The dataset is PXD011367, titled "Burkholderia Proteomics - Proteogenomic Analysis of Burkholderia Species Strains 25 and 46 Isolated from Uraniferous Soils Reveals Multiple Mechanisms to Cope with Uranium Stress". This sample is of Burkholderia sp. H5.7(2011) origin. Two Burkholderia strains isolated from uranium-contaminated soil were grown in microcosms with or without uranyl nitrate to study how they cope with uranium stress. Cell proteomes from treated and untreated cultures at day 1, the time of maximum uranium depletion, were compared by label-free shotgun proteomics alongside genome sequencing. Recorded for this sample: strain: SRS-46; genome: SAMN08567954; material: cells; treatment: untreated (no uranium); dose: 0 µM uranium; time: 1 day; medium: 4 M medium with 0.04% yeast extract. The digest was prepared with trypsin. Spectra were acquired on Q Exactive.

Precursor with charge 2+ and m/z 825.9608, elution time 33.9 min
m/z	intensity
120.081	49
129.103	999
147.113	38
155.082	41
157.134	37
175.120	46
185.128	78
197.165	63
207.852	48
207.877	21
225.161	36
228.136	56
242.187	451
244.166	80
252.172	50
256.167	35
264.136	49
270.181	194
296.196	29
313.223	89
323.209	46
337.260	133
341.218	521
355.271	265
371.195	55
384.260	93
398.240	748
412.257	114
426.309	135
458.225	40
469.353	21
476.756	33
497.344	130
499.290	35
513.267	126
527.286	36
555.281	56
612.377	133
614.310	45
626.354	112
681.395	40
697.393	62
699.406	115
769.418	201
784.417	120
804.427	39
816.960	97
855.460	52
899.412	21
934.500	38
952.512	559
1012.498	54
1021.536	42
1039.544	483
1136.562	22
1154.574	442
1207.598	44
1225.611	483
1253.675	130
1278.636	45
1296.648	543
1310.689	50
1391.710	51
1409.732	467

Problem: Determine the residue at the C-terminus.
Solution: Lysine, K.

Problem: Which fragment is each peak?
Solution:
m/z 147.113: y1
m/z 244.166: y2
m/z 341.218: y3
m/z 398.240: y4
m/z 513.267: y5
m/z 626.354: y6
m/z 697.393: y7
m/z 784.417: y8
m/z 855.460: y9
m/z 952.512: y10
m/z 476.756: y10(2+)
m/z 1039.544: y11
m/z 1154.574: y12
m/z 1225.611: y13
m/z 1296.648: y14
m/z 1409.732: y15
m/z 769.418: y16(2+)
m/z 242.187: b2
m/z 355.271: b3
m/z 426.309: b4
m/z 497.344: b5
m/z 612.377: b6
m/z 699.406: b7
m/z 1253.675: b13
m/z 1310.689: b14
m/z 129.103: y1-H2O
m/z 323.209: y3-H2O
m/z 934.500: y10-H2O
m/z 1021.536: y11-H2O
m/z 1136.562: y12-H2O
m/z 1207.598: y13-H2O
m/z 1278.636: y14-H2O
m/z 1391.710: y15-H2O
m/z 225.161: b2-NH3
m/z 337.260: b3-H2O
m/z 681.395: b7-H2O
m/z 469.353: a5
m/z 816.960: parent-H2O(2+)
m/z 155.082: GP internal
m/z 157.134: LA-CO internal
m/z 185.128: LA internal
m/z 256.167: LAA internal
m/z 313.223: KLA internal
m/z 371.195: LAAD internal
m/z 384.260: KLAA internal
m/z 555.281: PASALD internal

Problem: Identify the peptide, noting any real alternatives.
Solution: LKLAADSPASALDGPPK
Est. probability: 0.99

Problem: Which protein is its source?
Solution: phospholipase C (WJ33_01510, A0A124R6Y5, Burkholderia ubonensis), residues 271 to 287; number of other genes with the same peptide: 14.